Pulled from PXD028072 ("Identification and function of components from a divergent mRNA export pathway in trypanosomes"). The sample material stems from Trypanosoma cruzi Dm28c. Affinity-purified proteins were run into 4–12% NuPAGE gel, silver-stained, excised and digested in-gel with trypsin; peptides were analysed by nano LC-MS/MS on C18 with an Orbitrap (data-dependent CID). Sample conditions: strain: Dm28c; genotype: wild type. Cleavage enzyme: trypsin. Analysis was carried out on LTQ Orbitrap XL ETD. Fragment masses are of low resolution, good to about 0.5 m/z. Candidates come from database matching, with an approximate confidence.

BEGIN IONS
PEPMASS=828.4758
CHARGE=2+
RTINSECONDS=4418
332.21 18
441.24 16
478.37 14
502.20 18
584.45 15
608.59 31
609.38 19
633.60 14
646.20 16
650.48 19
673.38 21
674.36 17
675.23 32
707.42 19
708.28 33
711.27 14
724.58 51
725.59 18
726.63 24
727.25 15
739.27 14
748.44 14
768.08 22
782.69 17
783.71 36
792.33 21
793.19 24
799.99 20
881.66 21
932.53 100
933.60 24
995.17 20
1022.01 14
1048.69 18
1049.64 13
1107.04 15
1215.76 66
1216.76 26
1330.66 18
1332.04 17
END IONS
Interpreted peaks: [(441.24, "b4"), (478.37, "y4"), (608.59, "y11^2+"), (724.58, "b7"), (725.59, "b7 isotope"), (932.53, "y8"), (933.60, "y8 isotope"), (1215.76, "y11"), (1216.76, "y11 isotope"), (1330.66, "y12")]
Proposed peptide: IVIDPSVPLLMPFSK
Assignment confidence: fairly high, 90%
Modified residues: none; Formula: C79H130N16O20S; Monoisotopic mass: 1654.9368 Da; Precursor mass error: +0.1 ppm; Backbone bonds with an ion: 4 of 14; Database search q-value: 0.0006; Protein match: Mucin-associated surface protein (MASP) (TCDM_01989, V5BN56); Neutral mass: 1654.937 Da; Order taken from the database: I1-I3, P5-V7, P8-M11, P12-K15